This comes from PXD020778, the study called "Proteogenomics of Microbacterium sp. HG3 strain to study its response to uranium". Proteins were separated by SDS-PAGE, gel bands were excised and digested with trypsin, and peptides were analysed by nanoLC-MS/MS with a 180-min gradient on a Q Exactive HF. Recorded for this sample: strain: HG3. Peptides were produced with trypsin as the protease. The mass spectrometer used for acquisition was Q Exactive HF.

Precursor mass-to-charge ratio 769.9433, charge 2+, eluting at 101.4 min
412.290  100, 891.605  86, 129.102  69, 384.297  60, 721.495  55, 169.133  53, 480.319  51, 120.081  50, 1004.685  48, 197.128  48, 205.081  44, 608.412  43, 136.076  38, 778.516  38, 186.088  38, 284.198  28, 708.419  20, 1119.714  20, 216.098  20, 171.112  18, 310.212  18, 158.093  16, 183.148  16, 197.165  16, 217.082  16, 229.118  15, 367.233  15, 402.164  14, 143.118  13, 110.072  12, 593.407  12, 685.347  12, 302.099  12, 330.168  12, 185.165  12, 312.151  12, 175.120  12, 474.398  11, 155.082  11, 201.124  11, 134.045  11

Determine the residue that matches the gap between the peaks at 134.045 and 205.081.
The gap equals 71.036 and corresponds to alanine (A), which has a residue mass of 71.037.

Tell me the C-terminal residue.
D, aspartate.

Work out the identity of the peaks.
y1 +D	134.045
y2 +A	205.081
b4	412.290
b6 +PV	608.412
b7 +I	721.495
b8 +G	778.516
b9 +I	891.605
b10 +L	1004.685
b11 +D	1119.714
y3-NH3	302.099
y4-H2O	402.164
a4	384.297
LGI internal	284.198
IPV internal	310.212
LDT internal	330.168
GIPV internal	367.233
PVIGI internal	480.319

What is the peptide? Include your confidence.
KLGIPVIGILDTNAD
Reliability: 0.99
Other possibilities: none in contention

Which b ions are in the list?
b4, b6, b7, b8, b9, b10 and b11.

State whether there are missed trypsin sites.
1, located after K1.

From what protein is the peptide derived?
Small ribosomal subunit protein uS2 (rpsB, A0A147EVH8, Microbacterium testaceum), residues 179 to 193; number of other genes with the same peptide: 1.